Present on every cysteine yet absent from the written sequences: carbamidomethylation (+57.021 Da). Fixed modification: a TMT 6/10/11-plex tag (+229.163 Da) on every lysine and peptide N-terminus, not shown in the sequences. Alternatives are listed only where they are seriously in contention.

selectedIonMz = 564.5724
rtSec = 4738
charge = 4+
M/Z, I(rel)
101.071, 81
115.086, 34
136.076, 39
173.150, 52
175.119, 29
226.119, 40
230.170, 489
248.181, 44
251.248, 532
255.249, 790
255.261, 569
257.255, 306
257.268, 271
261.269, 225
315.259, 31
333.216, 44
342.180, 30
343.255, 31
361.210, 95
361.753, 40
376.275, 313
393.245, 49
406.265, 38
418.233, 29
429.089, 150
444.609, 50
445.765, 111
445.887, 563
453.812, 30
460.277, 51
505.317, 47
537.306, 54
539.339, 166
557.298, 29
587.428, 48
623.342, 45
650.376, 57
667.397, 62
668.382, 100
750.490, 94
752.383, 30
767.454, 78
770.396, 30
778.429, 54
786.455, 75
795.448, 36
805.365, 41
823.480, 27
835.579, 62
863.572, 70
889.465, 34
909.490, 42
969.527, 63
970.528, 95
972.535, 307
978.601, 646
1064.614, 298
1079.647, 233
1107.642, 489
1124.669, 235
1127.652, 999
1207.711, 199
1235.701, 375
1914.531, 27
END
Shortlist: {"KYIDEQPQQQYK": 0.99}
Calculated mass: 2254.2566 Da
Mass error: +1.7 ppm
Matched intensity: 34%
Bond coverage: 10 of 11
Peak identities:
| m/z | ion |
|---|---|
| 101.07 | immonium Q |
| 136.08 | immonium Y |
| 230.17 | intact tag |
| 376.28 | y1 |
| 539.34 | y2 |
| 587.43 | b1 |
| 650.38 | y3-NH3 |
| 667.40 | y3 |
| 750.49 | b2 |
| 778.43 | y4-NH3 |
| 795.45 | y4 |
| 835.58 | a3 |
| 863.57 | b3 |
| 978.60 | b4 |
| 1079.65 | a5 |
| 1107.64 | b5 |
| 1207.71 | a6 |
| 1235.70 | b6 |

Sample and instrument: In terms of species, the sample is from Cyprinodon variegatus. The peptides result from digestion with trypsin. Source instrument: LTQ Orbitrap Elite.